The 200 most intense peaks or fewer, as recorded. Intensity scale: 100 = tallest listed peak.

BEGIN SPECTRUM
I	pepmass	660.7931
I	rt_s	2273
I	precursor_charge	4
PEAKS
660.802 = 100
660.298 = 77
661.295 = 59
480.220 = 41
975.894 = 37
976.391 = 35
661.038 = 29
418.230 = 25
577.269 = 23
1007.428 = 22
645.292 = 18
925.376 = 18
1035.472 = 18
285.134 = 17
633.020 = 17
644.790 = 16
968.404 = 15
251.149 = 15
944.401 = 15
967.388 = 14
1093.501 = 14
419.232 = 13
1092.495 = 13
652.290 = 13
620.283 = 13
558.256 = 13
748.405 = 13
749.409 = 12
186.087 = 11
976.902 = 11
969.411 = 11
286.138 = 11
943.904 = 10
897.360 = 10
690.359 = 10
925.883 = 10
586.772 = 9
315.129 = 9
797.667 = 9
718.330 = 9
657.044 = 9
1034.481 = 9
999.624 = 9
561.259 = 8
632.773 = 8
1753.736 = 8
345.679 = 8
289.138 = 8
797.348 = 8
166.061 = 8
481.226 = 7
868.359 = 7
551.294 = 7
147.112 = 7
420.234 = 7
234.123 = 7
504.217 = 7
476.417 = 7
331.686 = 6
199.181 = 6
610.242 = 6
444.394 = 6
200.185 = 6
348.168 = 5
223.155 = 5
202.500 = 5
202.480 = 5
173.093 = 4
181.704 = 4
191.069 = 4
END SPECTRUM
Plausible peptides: {"LHDNPLTDENKEHEADTANM[Oxidation]SDK": "firm"}
Modifications: oxidation on M20 | Monoisotopic mass: 2639.1406 Da | Mass error: +1.0 ppm | Share of listed intensity explained: 41% | Cleavages seen: 11 of 22 | Taxon: Homo sapiens | Observed mass: 2639.143 Da | Order not shown by the fragments: L1-H2, D3-N4, D8-E9, N10-E14, T17-A18, N19-D22
Peak identities: [(147.112, "y1"), (610.242, "y5"), (897.360, "y8"), (968.404, "y9"), (925.376, "y16^2"), (975.894, "y17^2"), (797.348, "y21^3"), (251.149, "b2"), (480.220, "b4"), (577.269, "b5"), (289.138, "b5^2"), (690.359, "b6"), (345.679, "b6^2"), (1035.472, "b9"), (558.256, "b14^3"), (620.283, "b16^3"), (718.330, "y7-CH4SO"), (943.904, "y17-CH4SO^2"), (967.388, "y17-NH3^2"), (348.168, "b3-H2O"), (1007.428, "b18-NH3^2"), (223.155, "a2"), (644.790, "precursor-CH4SO^4"), (173.093, "internal TA"), (186.087, "internal AN"), (481.226, "b4+i"), (925.883, "y16^2+i"), (944.401, "y17-CH4SO^2+i"), (969.411, "y9+i"), (976.391, "y17^2+i")]

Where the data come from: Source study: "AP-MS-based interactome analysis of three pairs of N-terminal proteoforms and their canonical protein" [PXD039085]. Sample source (organism): Homo sapiens. Experimental condition: strain: HEK293T; material: cells (anti-FLAG pull-down from lysate); treatment: bait PAIP1-FLAG canonical (full-length). Proteins were digested with trypsin. Measured on Q Exactive HF (HCD).